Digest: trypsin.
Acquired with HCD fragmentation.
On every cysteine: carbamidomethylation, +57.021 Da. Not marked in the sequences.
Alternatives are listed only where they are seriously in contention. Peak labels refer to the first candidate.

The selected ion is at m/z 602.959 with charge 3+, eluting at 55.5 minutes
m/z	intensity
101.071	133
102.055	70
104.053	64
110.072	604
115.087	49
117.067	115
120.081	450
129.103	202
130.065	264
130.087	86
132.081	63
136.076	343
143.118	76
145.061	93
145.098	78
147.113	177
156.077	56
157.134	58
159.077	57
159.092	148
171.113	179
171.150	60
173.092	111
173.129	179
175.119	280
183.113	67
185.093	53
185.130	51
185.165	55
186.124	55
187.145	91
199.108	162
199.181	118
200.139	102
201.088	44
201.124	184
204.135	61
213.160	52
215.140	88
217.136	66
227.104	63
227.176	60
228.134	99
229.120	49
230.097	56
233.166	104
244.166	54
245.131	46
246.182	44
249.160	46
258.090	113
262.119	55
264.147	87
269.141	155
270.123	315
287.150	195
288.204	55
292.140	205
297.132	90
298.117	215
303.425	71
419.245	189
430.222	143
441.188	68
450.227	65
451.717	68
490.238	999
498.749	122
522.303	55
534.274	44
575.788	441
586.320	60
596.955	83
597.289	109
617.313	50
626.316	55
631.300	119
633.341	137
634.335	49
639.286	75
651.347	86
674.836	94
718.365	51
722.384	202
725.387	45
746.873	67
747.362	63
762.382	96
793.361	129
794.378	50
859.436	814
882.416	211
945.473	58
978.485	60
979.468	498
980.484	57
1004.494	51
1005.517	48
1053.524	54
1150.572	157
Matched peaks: [(490.238, "y8-17^2"), (859.436, "y7"), (110.072, "Imm-H"), (979.468, "y8-17"), (575.788, "y10^2"), (175.119, "y1"), (298.117, "b2-17"), (292.140, "PGH internal"), (287.150, "a2"), (419.245, "y3"), (201.124, "EV-28 internal"), (171.113, "PT-28 internal"), (199.108, "PT internal"), (1150.572, "y10"), (159.092, "Imm-W"), (430.222, "y7^2"), (633.341, "y5"), (101.071, "a1"), (793.361, "b8-18"), (498.749, "y8^2"), (117.067, "GS-28 internal"), (597.289, "precursor-17^3"), (762.382, "y6"), (674.836, "y12^2"), (145.061, "GS internal"), (297.132, "b2-18"), (596.955, "precursor-18^3"), (639.286, "b6-18"), (102.055, "Imm-E"), (441.188, "b4-18"), (746.873, "y14^2"), (217.136, "IM-28 internal"), (104.053, "Imm-M"), (227.104, "PE internal"), (978.485, "y8-18"), (626.316, "y11^2"), (1053.524, "y9"), (185.093, "SP internal"), (718.365, "y13^2"), (617.313, "y11-18^2"), (229.120, "EV internal"), (245.131, "IM internal"), (534.274, "y4")]
What it could be:
* QWGSPTPGHPEVDIMR, 0.99
Modifications: none
Formula: C79H119N23O24S
Theoretical neutral mass: 1805.8519 Da
Matched intensity: 57%
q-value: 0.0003
Precursor neutral mass: 1805.855 Da
Order not shown by the fragments: Q1-W2, I14-M15